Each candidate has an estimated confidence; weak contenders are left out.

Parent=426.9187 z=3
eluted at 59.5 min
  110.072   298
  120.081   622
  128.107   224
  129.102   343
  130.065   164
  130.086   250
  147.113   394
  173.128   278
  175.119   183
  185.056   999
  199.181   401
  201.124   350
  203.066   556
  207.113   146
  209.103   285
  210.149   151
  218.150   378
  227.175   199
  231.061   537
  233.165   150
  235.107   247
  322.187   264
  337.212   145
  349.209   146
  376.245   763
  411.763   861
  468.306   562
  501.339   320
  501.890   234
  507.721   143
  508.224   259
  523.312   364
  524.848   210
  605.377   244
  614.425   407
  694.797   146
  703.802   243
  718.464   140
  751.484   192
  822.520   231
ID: DDLIAHLGIIAK, probability 99%
Modified residues: none
Elemental formula: C58H99N15O17
Monoisotopic mass: 1277.7343 Da
Mass error: -0.1 ppm
Matched intensity: 60%
Cleavages seen: 8 of 11
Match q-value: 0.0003
Protein match: Heat shock protein 75 kDa, mitochondrial (PSYICH_LOCUS14607, A0A9P0D3U9)
Observed mass: 1277.734 Da
Fragment matches:
110.07 immonium H
129.10 y1-H2O
130.09 y1-NH3
147.11 y1
199.18 int(LI-CO)
201.12 y2-NH3
203.07 a2
209.10 int(AH)
218.15 y2
227.18 int(LI)
231.06 b2
322.19 int(IAH)
376.25 y7²⁺
411.76 y8²⁺
468.31 y9²⁺
501.34 y5
524.85 y10²⁺
614.43 y6
751.48 y7
822.52 y8

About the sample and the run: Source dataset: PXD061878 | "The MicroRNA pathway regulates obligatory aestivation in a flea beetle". The sample was prepared from Psylliodes chrysocephalus. Sample details: material: whole body, adult females (pool of 4). The peptides result from digestion with trypsin. Acquisition: HCD on Q Exactive.